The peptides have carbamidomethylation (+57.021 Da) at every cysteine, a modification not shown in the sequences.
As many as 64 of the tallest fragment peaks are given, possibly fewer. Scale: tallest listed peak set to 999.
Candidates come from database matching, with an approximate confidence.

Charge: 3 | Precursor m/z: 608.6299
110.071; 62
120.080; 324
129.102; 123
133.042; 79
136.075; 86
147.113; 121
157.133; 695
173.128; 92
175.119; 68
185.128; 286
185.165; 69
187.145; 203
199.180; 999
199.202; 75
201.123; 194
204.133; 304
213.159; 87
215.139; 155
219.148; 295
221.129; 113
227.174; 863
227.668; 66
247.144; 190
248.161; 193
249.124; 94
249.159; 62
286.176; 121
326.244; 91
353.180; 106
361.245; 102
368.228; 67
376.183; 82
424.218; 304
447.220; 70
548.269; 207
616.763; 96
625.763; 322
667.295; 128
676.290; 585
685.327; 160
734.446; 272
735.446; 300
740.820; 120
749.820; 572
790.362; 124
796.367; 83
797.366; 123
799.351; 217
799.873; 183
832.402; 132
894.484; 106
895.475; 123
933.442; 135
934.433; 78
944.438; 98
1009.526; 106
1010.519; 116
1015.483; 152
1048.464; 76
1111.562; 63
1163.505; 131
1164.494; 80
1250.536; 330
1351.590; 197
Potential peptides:
#1 LLVFTSDDTFHTAGDGK, near certain
Modified residues: none
Monoisotopic mass: 1822.8737 Da
Precursor error: -3.2 ppm
Explained intensity: 61%
Cleavages seen: 14 of 16
Protein match: Integrin beta-7 (ITGB7, P26010)
Residues: 283-299
Precursor neutral mass: 1822.868 Da
Stretches of unproven order: G14-D15
Identified fragments: immonium H (110.071), immonium F (120.080), y(1)-H2O (129.102), y(1) (147.113), LV-CO internal (185.165), a(2) (199.180), y(2) (204.133), LV internal (213.159), VF-CO internal (219.148), FT-CO internal (221.129), b(2) (227.174), VF internal (247.144), FT internal (249.124), b(3) (326.244), y(4) (376.183), y(5) (447.220), y(6) (548.269), y(12)-H2O 2+ (616.763), y(12) 2+ (625.763), y(13)-H2O 2+ (667.295), y(13) 2+ (676.290), y(7) (685.327), y(14)-H2O 2+ (740.820), y(14) 2+ (749.820), y(15)-H2O 2+ (790.362), y(15) 2+ (799.351), y(8) (832.402), y(9) (933.442), y(10) (1048.464), y(11) (1163.505), y(12) (1250.536), y(13) (1351.590)

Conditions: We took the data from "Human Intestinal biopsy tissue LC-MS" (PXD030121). Source organism: Homo sapiens. Recorded for this sample: material: colon biopsy tissue; clinical group: severe ulcerative colitis; treatment: none (no infliximab history). The enzyme used for digestion was trypsin. Which instrument and fragmentation? Orbitrap Exploris 480 and HCD.